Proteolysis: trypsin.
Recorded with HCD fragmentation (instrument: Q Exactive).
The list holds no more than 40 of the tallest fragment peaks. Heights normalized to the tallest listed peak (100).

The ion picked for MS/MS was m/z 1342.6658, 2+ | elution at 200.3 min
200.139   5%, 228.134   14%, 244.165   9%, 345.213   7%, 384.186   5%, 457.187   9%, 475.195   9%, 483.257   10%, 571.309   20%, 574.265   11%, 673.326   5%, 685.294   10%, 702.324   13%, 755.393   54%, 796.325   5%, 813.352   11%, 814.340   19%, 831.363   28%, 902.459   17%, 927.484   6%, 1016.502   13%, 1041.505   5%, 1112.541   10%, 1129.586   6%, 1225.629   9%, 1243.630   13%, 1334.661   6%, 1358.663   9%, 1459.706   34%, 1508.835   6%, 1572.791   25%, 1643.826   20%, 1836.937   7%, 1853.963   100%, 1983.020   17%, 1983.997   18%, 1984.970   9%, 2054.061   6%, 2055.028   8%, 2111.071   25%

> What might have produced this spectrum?
NLSC(cam)VGAEPLAITDNLNFPSPETPK (confidence 99%)

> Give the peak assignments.
mz,ion
200.139,a2
228.134,b2
244.165,y2
345.213,y3
457.187,b4-H2O
475.195,b4
571.309,y5
574.265,b5
685.294,b7-NH3
702.324,b7
755.393,y7
813.352,b8-H2O
814.340,b8-NH3
831.363,b8
902.459,y8
927.484,y17++
1016.502,y9
1041.505,b10
1112.541,b11
1129.586,y10
1225.629,b12
1243.630,y11
1358.663,y12
1459.706,y13
1572.791,y14
1643.826,y15
1836.937,y17-NH3
1853.963,y17
1983.020,y18
2054.061,y19
2111.071,y20

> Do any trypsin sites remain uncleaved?
Zero.

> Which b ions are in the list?
b2, b4, b5, b7, b8, b10, b11 and b12.